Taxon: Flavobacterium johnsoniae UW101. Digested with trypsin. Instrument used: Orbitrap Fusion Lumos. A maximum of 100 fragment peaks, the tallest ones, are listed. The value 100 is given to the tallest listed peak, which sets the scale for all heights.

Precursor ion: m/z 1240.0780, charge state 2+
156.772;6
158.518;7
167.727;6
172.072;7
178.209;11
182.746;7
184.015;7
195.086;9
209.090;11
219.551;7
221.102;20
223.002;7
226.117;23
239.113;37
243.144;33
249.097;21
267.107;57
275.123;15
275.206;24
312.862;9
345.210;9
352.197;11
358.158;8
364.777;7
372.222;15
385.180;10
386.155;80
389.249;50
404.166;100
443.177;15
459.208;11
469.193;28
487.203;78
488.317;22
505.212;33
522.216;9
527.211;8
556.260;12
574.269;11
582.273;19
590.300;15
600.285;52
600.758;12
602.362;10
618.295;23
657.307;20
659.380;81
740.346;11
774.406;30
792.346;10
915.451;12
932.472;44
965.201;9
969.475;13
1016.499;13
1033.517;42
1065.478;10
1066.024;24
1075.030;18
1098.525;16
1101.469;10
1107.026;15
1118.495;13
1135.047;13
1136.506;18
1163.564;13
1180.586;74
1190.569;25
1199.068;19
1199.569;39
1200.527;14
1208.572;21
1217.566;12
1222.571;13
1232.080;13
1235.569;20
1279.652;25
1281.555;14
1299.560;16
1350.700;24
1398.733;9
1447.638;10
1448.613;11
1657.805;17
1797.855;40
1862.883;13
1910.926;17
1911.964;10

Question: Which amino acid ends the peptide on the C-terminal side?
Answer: Lysine, symbol K.

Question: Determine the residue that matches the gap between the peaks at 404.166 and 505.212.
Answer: A residue mass of 101.048, that of threonine (T), matches the observed gap of 101.046.

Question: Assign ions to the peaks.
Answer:
mz,ion
275.206,y(2) +KK
389.249,y(3) +N
488.317,y(4) +V
602.362,y(5) +N
659.380,y(6) +G
774.406,y(7) +D
932.472,y(9) +GT
1033.517,y(10) +T
1180.586,y(11) +F
1279.652,y(12) +V
1350.700,y(13) +A
1657.805,y(16) +GSY
1107.026,y(21)²⁺
267.107,b(2) +EH
404.166,b(3) +H
505.212,b(4) +T
618.295,b(5) +I
600.758,b(11)²⁺
1299.560,b(12) +V
372.222,y(3)-NH3
915.451,y(9)-NH3
1016.499,y(10)-NH3
1163.564,y(11)-NH3
1797.855,y(18)-CH4SO
1075.030,y(21)-CH4SO²⁺
1098.525,y(21)-NH3²⁺
249.097,b(2)-H2O
386.155,b(3)-H2O
487.203,b(4)-H2O
600.285,b(5)-H2O
657.307,b(6)-H2O
1136.506,b(11)-CH4SO
1235.569,b(12)-CH4SO
1281.555,b(12)-H2O
239.113,a(2)
590.300,a(5)
172.072,GN internal
243.144,NK internal
275.123,HH internal
352.197,HTI internal
385.180,GNVN internal

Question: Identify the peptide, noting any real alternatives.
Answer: EHHTIGM(ox)GSYAVFTGTDGNVNKK (0.99)